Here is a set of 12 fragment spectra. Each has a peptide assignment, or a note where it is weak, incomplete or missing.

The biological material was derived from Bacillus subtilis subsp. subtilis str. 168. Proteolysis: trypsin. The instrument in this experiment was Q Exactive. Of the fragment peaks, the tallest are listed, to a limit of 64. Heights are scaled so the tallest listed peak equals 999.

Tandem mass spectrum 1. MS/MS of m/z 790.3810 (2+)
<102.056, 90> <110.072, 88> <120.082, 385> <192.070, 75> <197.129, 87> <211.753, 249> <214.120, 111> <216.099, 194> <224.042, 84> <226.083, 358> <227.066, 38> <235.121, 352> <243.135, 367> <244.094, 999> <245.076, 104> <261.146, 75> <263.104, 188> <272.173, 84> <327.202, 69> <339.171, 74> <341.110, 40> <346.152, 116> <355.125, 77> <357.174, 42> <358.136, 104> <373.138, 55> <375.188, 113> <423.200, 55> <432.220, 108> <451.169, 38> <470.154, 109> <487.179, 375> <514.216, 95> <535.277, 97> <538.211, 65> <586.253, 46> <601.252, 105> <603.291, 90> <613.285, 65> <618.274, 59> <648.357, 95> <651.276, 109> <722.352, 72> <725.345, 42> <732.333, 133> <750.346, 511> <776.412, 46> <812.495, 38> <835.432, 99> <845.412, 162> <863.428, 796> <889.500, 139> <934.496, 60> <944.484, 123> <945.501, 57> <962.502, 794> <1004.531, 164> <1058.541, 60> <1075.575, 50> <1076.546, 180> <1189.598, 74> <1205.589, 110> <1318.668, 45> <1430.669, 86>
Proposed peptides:
#1 HPETGEVLVNENEL	secure, 99%
Molecular formula: C67H106N18O26; Bond coverage: 9 of 13
Peak annotations: [(102.056, "imm E"), (110.072, "imm H"), (214.120, "internal VN"), (216.099, "internal NE-CO"), (226.083, "internal NE-H2O"), (235.121, "b2"), (243.135, "y2-H2O"), (244.094, "internal NE"), (261.146, "y2"), (327.202, "internal LVN"), (346.152, "b3-H2O"), (355.125, "internal ENE-H2O"), (357.174, "y3-H2O"), (358.136, "internal NEN"), (373.138, "internal ENE"), (375.188, "y3"), (432.220, "b8 2+"), (487.179, "internal NENE"), (514.216, "internal PETGE"), (601.252, "y5-NH3"), (603.291, "b11 2+"), (613.285, "internal PETGEV"), (618.274, "y5"), (651.276, "b6"), (722.352, "a7"), (732.333, "b7-H2O"), (750.346, "b7"), (835.432, "a8"), (845.412, "b8-H2O"), (863.428, "b8"), (944.484, "b9-H2O"), (962.502, "b9"), (1058.541, "y9"), (1076.546, "b10"), (1205.589, "b11"), (1430.669, "b13-H2O")]

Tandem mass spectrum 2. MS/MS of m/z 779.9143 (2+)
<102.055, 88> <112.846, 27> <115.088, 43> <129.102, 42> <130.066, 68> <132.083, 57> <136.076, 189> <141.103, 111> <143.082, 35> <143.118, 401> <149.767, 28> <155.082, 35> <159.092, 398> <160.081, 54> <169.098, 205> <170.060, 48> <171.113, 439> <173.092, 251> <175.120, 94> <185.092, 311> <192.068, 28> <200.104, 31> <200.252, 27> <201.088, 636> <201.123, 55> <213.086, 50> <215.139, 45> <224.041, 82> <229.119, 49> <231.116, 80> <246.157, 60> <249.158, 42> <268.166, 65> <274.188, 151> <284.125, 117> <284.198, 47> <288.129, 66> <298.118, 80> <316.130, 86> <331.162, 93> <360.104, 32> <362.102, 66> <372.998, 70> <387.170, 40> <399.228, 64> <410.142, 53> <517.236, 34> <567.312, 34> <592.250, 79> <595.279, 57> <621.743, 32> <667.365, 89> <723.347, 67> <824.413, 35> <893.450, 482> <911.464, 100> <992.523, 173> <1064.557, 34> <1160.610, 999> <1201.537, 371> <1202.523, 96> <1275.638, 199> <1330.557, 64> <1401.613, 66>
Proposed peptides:
#1 AVIDPAVGLQGYQ(+0.98)AR	probable, 85%
#2 AVIDPAVGLQ(+0.98)GYQAR	outside chance, 10%
Too few site-determining ions to place the modification firmly.
Molecular formula: C69H111N19O22; Bond coverage: 9 of 14
Peak annotations for the leading candidate: [(136.076, "imm Y"), (141.103, "internal PA-CO"), (143.118, "a2"), (169.098, "internal PA"), (171.113, "b2"), (173.092, "internal Q(+0.98)A-CO"), (175.120, "y1"), (185.092, "internal DP-CO"), (201.088, "internal Q(+0.98)A"), (201.123, "internal ID-CO"), (213.086, "internal DP"), (229.119, "internal ID"), (246.157, "y2"), (268.166, "internal PAV"), (284.125, "internal DPA"), (284.198, "b3"), (399.228, "b4"), (567.312, "b6"), (595.279, "y5"), (723.347, "y6"), (893.450, "y8"), (992.523, "y9"), (1160.610, "y11"), (1275.638, "y12")]

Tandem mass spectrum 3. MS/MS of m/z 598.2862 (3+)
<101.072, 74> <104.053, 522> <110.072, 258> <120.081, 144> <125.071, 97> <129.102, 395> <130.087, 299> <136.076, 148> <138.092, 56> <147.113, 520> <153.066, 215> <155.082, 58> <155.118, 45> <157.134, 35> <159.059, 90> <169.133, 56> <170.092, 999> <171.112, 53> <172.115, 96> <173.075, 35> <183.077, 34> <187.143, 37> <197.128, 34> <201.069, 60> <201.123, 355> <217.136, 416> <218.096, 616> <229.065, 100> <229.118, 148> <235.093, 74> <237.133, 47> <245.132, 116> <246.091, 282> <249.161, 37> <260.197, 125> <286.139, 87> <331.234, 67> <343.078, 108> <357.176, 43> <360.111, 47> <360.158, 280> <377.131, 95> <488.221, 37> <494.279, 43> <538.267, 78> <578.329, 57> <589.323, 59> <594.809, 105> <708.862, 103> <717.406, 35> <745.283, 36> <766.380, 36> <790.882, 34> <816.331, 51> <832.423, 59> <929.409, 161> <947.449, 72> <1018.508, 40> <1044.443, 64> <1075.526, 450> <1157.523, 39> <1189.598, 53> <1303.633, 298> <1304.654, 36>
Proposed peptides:
#1 NMMIDIGADDKE(+14.02)DAIK	uncertain, 60%
#2 NMMIDIGADDKED(+14.02)AIK	outside chance, 30%
Too few site-determining ions to place the modification firmly.
Peak annotations for the leading candidate: [(104.053, "imm M"), (129.102, "y1-H2O"), (130.087, "y1-NH3"), (147.113, "y1"), (171.112, "internal IG"), (201.123, "internal ID-CO"), (217.136, "internal MI-CO"), (218.096, "a2"), (229.065, "b2-NH3"), (229.118, "internal ID"), (245.132, "internal MI"), (246.091, "b2"), (260.197, "y2"), (286.139, "internal DIG"), (331.234, "y3"), (357.176, "internal DIGA"), (360.158, "internal MID"), (377.131, "b3"), (538.267, "y10 2+"), (589.323, "y5"), (594.809, "y11 2+"), (708.862, "y13 2+"), (1018.508, "y9"), (1075.526, "y10"), (1303.633, "y12")]

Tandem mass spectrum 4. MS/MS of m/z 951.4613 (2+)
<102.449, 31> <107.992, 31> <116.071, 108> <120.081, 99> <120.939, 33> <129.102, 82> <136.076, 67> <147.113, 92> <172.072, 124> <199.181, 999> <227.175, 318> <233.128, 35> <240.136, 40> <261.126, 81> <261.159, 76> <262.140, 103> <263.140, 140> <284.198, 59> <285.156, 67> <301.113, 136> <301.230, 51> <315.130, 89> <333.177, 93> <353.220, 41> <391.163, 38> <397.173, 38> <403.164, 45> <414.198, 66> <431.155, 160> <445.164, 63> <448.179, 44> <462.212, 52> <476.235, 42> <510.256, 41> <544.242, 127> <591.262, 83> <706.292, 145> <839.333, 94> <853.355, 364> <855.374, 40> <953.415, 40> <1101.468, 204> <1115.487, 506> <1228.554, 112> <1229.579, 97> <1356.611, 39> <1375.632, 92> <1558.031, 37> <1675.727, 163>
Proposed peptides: no peptide assigned

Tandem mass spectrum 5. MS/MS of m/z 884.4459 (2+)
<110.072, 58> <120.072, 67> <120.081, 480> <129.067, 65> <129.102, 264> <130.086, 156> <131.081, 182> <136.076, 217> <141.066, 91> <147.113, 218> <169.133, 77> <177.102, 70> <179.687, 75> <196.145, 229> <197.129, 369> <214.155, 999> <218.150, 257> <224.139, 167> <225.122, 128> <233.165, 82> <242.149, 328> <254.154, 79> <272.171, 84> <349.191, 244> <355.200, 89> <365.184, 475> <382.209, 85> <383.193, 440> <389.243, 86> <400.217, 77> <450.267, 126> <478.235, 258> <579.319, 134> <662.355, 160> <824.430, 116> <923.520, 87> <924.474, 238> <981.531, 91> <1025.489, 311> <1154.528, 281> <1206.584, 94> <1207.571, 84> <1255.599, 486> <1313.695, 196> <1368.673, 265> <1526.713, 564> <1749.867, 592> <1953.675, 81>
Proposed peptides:
#1 QIGTLTETFDAIEMAK	secure, 99%
Molecular formula: C77H126N18O27S; Bond coverage: 10 of 15
Peak annotations: [(120.081, "imm F"), (129.102, "y1-H2O"), (130.086, "y1-NH3"), (147.113, "y1"), (214.155, "a2"), (218.150, "y2"), (224.139, "b2-H2O"), (225.122, "b2-NH3"), (242.149, "b2"), (349.191, "y3"), (382.209, "b4-H2O"), (383.193, "b4-NH3"), (400.217, "b4"), (478.235, "y4"), (662.355, "y6"), (1025.489, "y9"), (1154.528, "y10"), (1255.599, "y11"), (1368.673, "y12"), (1526.713, "y14")]

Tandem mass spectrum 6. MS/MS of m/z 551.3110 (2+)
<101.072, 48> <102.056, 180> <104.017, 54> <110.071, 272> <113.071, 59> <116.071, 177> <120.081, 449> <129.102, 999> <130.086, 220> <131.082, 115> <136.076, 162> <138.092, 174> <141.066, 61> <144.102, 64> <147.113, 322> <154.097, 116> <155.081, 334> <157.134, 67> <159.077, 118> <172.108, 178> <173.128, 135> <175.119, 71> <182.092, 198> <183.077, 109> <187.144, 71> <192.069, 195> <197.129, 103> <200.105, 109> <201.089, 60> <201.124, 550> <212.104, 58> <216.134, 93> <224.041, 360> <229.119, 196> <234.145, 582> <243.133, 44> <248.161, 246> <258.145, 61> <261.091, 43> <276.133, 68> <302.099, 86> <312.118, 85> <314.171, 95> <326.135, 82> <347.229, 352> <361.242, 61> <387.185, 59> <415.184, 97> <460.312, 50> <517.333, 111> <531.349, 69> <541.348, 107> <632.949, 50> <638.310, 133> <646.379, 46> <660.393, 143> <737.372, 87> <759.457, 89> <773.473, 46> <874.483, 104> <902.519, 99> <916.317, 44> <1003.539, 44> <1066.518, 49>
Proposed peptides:
#1 QAELE(+14.02)AVISK	uncertain, 60%
#2 QAE(+14.02)LEAVISK	outside chance, 25%
#3 none of these	outside chance, 15%
Too few site-determining ions to place the modification firmly.
Peak annotations for the leading candidate: [(101.072, "a1"), (102.056, "imm E"), (129.102, "y1-H2O"), (130.086, "y1-NH3"), (147.113, "y1"), (172.108, "a2"), (182.092, "b2-H2O"), (183.077, "b2-NH3"), (200.105, "b2"), (216.134, "y2-H2O"), (234.145, "y2"), (312.118, "b3-NH3"), (314.171, "internal AEL"), (347.229, "y3"), (517.333, "y5"), (638.310, "b6-H2O"), (660.393, "y6"), (773.473, "y7"), (902.519, "y8")]

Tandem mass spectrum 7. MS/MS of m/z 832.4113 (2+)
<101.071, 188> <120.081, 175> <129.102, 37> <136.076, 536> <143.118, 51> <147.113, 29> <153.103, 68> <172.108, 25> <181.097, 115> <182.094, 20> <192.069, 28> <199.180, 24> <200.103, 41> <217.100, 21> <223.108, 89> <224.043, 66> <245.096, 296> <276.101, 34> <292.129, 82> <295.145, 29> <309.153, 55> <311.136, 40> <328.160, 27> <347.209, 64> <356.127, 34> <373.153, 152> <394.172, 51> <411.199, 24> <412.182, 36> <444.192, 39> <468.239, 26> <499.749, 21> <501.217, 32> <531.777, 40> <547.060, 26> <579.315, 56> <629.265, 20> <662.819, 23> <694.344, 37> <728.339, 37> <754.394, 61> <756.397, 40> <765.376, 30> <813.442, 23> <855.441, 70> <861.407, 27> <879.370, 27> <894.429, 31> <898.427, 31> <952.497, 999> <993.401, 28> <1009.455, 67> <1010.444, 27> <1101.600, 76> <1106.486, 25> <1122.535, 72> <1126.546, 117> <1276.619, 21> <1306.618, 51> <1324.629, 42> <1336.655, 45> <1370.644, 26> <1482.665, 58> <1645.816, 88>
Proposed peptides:
#1 QAQTLLDEAN(+0.98)GFIDK	secure, 99%
Molecular formula: C72H114N18O27; Bond coverage: 9 of 14
Peak annotations: [(101.071, "a1"), (120.081, "imm F"), (129.102, "y1-H2O"), (147.113, "y1"), (172.108, "a2"), (182.094, "b2-H2O"), (200.103, "b2"), (311.136, "b3-NH3"), (328.160, "b3"), (411.199, "b4-H2O"), (412.182, "b4-NH3"), (579.315, "y5"), (694.344, "y6"), (765.376, "y7"), (894.429, "y8"), (1009.455, "y9"), (1122.535, "y10"), (1336.655, "y12")]

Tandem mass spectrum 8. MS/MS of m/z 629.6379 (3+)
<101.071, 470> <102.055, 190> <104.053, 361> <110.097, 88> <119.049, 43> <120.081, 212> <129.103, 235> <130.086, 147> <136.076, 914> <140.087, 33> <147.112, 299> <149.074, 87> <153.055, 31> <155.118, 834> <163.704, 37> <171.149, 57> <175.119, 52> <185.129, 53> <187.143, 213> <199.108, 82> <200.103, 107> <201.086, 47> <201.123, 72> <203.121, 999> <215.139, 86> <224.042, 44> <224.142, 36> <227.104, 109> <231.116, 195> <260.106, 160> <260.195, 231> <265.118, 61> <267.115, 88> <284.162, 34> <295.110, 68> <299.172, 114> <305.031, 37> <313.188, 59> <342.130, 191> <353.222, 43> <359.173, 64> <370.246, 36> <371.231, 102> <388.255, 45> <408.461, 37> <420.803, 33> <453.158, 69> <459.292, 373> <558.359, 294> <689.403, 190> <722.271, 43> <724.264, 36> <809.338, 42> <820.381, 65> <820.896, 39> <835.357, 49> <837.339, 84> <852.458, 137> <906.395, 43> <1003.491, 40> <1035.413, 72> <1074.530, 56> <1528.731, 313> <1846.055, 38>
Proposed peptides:
#1 VMQPEDLAEYMVAQLK with a sodium ion in place of a proton (+21.982 Da); the site is not settled	probable, 90%
Peak annotations: [(101.071, "imm Q"), (102.055, "imm E"), (104.053, "imm M"), (129.103, "y1-H2O"), (130.086, "y1-NH3"), (136.076, "imm Y"), (147.112, "y1"), (185.129, "internal LA"), (199.108, "internal PE-CO"), (200.103, "internal AQ"), (203.121, "a2"), (227.104, "internal PE"), (231.116, "b2"), (260.106, "internal MQ"), (260.195, "y2"), (267.115, "internal YM-CO"), (295.110, "internal YM"), (299.172, "internal VAQ"), (313.188, "internal AQL"), (342.130, "internal PED"), (359.173, "b3"), (370.246, "y3-H2O"), (371.231, "y3-NH3"), (388.255, "y3"), (459.292, "y4"), (558.359, "y5"), (689.403, "y6"), (820.381, "y14-NH3 2+"), (852.458, "y7"), (1003.491, "y8"), (1074.530, "y9"), (1528.731, "y13")]

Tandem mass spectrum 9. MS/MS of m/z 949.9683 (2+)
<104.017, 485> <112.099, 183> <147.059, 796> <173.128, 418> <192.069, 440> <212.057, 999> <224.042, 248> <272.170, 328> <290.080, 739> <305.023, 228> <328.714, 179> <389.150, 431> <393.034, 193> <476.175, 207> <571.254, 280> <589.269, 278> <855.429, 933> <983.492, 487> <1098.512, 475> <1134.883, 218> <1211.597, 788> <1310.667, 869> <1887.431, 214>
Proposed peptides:
#1 SLC[+71.0371]DVVLDQPE[+14.0157]NASAPR	outside chance, 35%
#2 none of these	favoured, 65%
Peak annotations: [(173.128, "a2"), (272.170, "y2"), (290.080, "internal C[+71.0371]D"), (389.150, "internal C[+71.0371]DV"), (571.254, "b5-H2O"), (589.269, "b5"), (855.429, "y8"), (983.492, "y9"), (1098.512, "y10"), (1211.597, "y11"), (1310.667, "y12")]

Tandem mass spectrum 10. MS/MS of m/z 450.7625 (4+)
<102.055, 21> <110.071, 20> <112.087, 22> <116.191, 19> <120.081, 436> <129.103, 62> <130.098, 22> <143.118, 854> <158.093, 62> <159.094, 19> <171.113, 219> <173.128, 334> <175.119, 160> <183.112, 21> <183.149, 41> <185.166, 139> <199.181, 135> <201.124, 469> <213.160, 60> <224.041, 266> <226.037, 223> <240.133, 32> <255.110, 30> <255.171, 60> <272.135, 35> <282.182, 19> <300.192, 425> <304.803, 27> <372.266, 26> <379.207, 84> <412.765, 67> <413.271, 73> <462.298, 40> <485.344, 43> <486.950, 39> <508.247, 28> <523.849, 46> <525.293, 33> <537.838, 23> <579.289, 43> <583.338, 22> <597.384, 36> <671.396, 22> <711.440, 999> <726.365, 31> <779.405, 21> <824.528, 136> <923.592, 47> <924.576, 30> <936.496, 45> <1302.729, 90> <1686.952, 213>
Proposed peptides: no confident match

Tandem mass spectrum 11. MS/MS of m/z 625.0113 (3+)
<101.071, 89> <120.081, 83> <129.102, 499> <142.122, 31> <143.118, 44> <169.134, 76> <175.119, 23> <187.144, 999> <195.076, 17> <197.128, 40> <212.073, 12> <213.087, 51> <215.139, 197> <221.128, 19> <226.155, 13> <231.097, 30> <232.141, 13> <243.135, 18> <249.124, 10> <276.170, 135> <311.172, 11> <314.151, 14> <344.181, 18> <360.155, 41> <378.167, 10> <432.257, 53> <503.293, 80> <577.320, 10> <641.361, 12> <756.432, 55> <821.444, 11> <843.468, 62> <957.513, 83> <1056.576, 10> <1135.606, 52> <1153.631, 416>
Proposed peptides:
#1 TLETFKPVNSGT(-18.01)LASLGR	favoured, 80%
#2 TLETFKPVNS(-18.01)GTLASLGR	outside chance, 5%
#3 none of these	outside chance, 15%
Too few site-determining ions to place the modification firmly.
Peak annotations for the leading candidate: [(120.081, "imm F"), (175.119, "y1"), (187.144, "a2"), (197.128, "b2-H2O"), (213.087, "internal ET-H2O"), (215.139, "b2"), (221.128, "internal TF-CO"), (226.155, "internal KP"), (231.097, "internal ET"), (232.141, "y2"), (243.135, "internal LE"), (249.124, "internal TF"), (276.170, "internal FK"), (311.172, "internal PVN"), (344.181, "b3"), (360.155, "internal ETF-H2O"), (378.167, "internal ETF"), (432.257, "y4"), (503.293, "y5"), (577.320, "y12 2+"), (641.361, "y13 2+"), (756.432, "y8"), (821.444, "b16 2+"), (843.468, "y9"), (957.513, "y10"), (1056.576, "y11"), (1153.631, "y12")]

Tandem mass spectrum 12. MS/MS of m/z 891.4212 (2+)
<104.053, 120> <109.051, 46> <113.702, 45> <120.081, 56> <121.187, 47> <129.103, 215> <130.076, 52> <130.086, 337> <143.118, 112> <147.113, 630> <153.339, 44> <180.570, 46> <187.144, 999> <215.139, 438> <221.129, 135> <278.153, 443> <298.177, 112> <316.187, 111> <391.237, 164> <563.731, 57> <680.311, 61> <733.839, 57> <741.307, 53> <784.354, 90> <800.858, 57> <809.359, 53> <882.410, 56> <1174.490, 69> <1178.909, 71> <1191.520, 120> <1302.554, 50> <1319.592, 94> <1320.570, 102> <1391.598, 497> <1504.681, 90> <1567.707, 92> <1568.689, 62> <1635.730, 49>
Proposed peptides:
#1 TITFQDFNLSSDLMK, carrying a sodium ion in place of a proton (+21.982 Da) at an undetermined site	probable, 90%
Peak annotations: [(104.053, "imm M"), (120.081, "imm F"), (129.103, "y1-H2O"), (130.086, "y1-NH3"), (147.113, "y1"), (187.144, "a2"), (215.139, "b2"), (278.153, "y2"), (298.177, "b3-H2O"), (316.187, "b3"), (391.237, "y3"), (733.839, "y12 2+"), (784.354, "y13 2+"), (882.410, "prec-H2O 2+"), (1191.520, "y10"), (1302.554, "y11-NH3"), (1319.592, "y11"), (1391.598, "b12"), (1504.681, "b13"), (1567.707, "y13"), (1635.730, "b14")]